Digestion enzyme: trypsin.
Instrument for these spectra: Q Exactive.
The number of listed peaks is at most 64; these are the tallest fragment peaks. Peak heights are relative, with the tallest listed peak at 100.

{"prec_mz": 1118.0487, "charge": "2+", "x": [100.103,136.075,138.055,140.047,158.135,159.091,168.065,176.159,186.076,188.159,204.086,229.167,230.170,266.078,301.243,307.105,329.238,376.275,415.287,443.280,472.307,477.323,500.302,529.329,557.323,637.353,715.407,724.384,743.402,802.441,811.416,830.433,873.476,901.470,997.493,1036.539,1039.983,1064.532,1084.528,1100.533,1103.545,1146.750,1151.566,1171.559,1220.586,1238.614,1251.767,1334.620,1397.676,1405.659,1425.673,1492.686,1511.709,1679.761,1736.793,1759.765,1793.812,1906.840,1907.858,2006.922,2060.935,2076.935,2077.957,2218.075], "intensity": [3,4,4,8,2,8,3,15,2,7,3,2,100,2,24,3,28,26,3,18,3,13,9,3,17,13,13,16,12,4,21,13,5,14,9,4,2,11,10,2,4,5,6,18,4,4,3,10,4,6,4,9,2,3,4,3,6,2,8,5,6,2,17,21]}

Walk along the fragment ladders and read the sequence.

Neutral mass 2234.083 Da (precursor m/z 1118.0487, 2+).

Here is the y series, read from the C-terminus and starting from water plus a proton (19.018):
y1 376.275: +357.257 = K(+229.16)
y2 477.323: +101.048 = T
y3 637.353: +160.030 = C(+57.02)
y4 724.384: +87.031 = S
y5 811.416: +87.032 = S
y6 997.493: +186.077 = W
y7 1084.528: +87.035 = S
y8 1171.559: +87.031 = S
y9 1334.620: +163.061 = Y
y10 1405.659: +71.039 = A
y11 1492.686: +87.027 = S
y? 1906.840: +414.154 = a gap (residues unknown)
How far from the last y ion to MH+? 328.25 = V with the terminal +229.16

From the N-terminus, the b series, with one proton (1.007) as its origin:
b1 329.238: +328.231 = V with the terminal +229.16
b2 443.280: +114.042 = N
b3 500.302: +57.022 = G
b4 557.323: +57.021 = G
b5 743.402: +186.079 = W
b6 830.433: +87.031 = S
b7 901.470: +71.037 = A
b8 1064.532: +163.062 = Y
b9 1151.566: +87.034 = S
b? 1511.709: +360.143 = a gap (residues unknown)

The assignment is (tmt)-VNGGWSAYSSWSSC(cam)TK(tmt), and calculation gives its mass as 2234.083 Da.

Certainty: 99%
Peak labels:
* 376.275 = y1
* 477.323 = y2
* 637.353 = y3
* 724.384 = y4
* 811.416 = y5
* 997.493 = y6
* 1084.528 = y7
* 1171.559 = y8
* 1334.620 = y9
* 1405.659 = y10
* 1492.686 = y11
* 1906.840 = y15
* 329.238 = b1
* 443.280 = b2
* 500.302 = b3
* 557.323 = b4
* 743.402 = b5
* 830.433 = b6
* 901.470 = b7
* 1064.532 = b8
* 1151.566 = b9
* 1511.709 = b12
* 1220.586 = b10-H2O
* 301.243 = a1
* 415.287 = a2
* 472.307 = a3
* 529.329 = a4
* 715.407 = a5
* 802.441 = a6
* 873.476 = a7
* 1036.539 = a8
* 136.075 = Imm-Y
* 159.091 = Imm-W
* 230.170 = whole tag